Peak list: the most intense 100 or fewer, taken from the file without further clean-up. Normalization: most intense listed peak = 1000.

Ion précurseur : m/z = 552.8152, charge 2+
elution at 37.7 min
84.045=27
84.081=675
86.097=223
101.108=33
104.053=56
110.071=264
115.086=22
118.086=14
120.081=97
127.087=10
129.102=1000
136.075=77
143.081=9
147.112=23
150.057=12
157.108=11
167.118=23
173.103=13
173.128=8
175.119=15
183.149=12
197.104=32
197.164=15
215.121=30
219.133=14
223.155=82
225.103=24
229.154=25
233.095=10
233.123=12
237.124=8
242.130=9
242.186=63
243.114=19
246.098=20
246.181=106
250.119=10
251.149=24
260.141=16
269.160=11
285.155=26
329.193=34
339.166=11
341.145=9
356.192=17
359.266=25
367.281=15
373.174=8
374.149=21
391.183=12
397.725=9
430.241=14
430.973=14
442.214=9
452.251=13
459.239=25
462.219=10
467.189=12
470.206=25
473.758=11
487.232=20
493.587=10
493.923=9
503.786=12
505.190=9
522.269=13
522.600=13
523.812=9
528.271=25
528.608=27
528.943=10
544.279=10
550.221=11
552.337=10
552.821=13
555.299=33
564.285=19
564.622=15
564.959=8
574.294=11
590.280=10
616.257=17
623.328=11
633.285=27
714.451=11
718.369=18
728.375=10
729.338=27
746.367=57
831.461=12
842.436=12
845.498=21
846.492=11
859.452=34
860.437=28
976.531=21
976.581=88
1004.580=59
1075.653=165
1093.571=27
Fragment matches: 118.086 = y1; 246.181 = y2; 359.266 = y3; 714.451 = y7; 845.498 = y8; 976.531 = y9; 260.141 = b2; 391.183 = b3; 462.219 = b4; 633.285 = b6; 746.367 = b7; 859.452 = b8; 229.154 = y2-17; 242.130 = b2-18; 243.114 = b2-17; 373.174 = b3-18; 616.257 = b6-17; 729.338 = b7-17; 101.108 = a1; 718.369 = a7; 831.461 = a8; 552.821 = parent^2; 84.081 = immonium K-17; 86.097 = immonium L/I; 104.053 = immonium M
Proposed peptide: KMMANGILKV
Reliability: very strong
Other possibilities: none found
Modified residues: none | Molecular formula: C48H89N13O12S2 | Error: -3.3 ppm | Share of listed intensity explained: 34% | Bonds covered: 8 of 9 | Source protein: Adenosylhomocysteinase (AHCY, P23526) | Residues: 166-175 | Order not fixed by the main ion series: N5-G6

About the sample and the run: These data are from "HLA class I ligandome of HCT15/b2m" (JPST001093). The biological source of the sample is Homo sapiens. Proteolytic digestion was not part of the sample preparation. The instrument in this experiment was Q Exactive.